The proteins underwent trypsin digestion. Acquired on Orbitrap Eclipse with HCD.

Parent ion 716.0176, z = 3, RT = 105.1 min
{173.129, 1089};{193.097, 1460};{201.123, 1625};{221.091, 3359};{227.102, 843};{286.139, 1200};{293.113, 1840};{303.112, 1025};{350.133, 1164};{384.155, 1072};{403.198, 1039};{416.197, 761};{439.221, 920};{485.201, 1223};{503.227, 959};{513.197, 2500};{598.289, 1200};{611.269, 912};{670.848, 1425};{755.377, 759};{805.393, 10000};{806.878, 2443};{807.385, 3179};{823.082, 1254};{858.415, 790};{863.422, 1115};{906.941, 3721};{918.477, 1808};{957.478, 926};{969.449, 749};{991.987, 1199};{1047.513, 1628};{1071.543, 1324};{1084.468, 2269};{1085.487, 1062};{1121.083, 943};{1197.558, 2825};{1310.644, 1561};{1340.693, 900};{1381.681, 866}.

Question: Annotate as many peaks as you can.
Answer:
- y3 +YEK, 439.221
- y5 +GD, 611.269
- y8 +ETK, 969.449
- y9 +D, 1084.468
- y10 +L, 1197.558
- y11 +I, 1310.644
- y12 +A, 1381.681
- y13++ +Q, 755.377
- y14++ +C, 806.878
- y15++ +L, 863.422
- y16++ +S, 906.941
- y18++ +GI, 991.987
- b2 +YG, 221.091
- b4-H2O, 403.198
- a2, 193.097
- int CQA, 303.112
- int LCQA, 416.197
- y14++ isotope, 807.385

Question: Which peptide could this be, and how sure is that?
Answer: YGISLCQAILDETKGDYEK
Confidence: 0.99

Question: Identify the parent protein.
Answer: Annexin (Anxa1, G3I5L3), residues 319 to 337.

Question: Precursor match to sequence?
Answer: The theoretical m/z is 716.0173, which gives an error of +0.5 ppm.

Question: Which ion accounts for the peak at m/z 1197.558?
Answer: The m/z 1197.558 peak is y10, meaning the last 10 residues (LDETKGDYEK), charge 1+.

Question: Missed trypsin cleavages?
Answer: The count is 1, after K14.